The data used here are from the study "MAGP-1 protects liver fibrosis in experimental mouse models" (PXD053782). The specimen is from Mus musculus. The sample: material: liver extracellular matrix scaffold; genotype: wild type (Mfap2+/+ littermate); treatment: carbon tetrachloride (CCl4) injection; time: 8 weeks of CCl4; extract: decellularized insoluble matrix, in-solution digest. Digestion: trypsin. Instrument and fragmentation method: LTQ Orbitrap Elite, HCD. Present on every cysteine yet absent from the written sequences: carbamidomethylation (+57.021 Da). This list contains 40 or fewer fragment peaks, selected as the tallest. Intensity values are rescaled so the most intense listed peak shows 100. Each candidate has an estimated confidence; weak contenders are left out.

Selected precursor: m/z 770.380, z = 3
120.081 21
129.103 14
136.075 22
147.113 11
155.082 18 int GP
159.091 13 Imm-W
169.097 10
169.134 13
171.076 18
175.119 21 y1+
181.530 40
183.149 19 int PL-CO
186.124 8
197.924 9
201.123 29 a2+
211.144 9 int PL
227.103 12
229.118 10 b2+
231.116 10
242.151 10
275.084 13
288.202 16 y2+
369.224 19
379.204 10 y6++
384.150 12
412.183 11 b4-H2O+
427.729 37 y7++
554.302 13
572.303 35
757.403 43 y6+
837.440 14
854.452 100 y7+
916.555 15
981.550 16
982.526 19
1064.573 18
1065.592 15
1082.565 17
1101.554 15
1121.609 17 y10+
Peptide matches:
1. DLSNINCEELGPLPPGWEIR (confidence 90%)
PTMs: only the fixed ones | Molecular formula: C101H157N27O33S | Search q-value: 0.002 | Species: Mus musculus | Precursor neutral mass: 2308.118 Da | Residues the ladder does not order: D1-L2, S3-L10, G11-L13, P15-E18